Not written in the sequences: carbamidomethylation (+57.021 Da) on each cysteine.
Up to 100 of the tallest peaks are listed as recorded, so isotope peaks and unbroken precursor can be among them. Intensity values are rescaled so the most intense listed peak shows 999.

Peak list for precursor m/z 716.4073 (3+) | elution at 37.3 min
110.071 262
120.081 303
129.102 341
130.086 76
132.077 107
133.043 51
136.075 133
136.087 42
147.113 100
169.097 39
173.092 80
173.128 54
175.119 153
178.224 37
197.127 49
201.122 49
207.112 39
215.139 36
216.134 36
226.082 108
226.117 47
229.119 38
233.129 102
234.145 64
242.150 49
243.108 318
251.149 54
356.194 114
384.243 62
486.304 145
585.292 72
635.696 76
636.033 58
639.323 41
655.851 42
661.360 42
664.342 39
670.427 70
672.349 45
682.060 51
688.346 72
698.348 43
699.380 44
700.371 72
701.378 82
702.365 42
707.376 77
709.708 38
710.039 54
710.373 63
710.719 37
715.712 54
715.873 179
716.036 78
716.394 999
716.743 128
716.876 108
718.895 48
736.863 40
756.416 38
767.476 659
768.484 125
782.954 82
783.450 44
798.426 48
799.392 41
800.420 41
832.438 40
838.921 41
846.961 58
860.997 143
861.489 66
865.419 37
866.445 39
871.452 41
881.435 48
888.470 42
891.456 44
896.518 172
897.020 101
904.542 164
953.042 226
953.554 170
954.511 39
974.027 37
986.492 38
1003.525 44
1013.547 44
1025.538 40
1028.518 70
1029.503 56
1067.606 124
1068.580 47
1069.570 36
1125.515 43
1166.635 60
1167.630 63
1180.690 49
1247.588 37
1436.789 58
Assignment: NQLAGVKQQLYHPALPTLR - very strong
Modified residues: none
Theoretical neutral mass: 2146.2011 Da
Mass error: -0.5 ppm
Backbone bonds with an ion: 12 of 18
Order not shown by the fragments: N1-Q2, G5-V6, A14-L15, P16-L18
Fragment matches: Imm-H = 110.071, Imm-Y = 136.075, internal-PA = 169.097, y1 = 175.119, internal-TL-H2O = 197.127, internal-TL = 215.139, b2-NH3 = 226.082, internal-QL = 242.150, b2 = 243.108, b3 = 356.194, y7++ = 384.243, y4 = 486.304, y6 = 670.427, y12++ = 718.895, y7 = 767.476, y7 iso1 = 768.484, y13++ = 782.954, y13++ iso1 = 783.450, y15++ = 860.997, y16++ = 896.518, y16++ iso1 = 897.020, y8 = 904.542, y17++ = 953.042, y9 = 1067.606, y10 = 1180.690, y12 = 1436.789

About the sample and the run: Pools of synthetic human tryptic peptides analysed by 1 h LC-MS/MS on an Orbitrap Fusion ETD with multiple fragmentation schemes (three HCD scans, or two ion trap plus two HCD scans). The sample: run type: standard. For these spectra the fragmentation method was HCD. These are synthetic peptides, not a digest.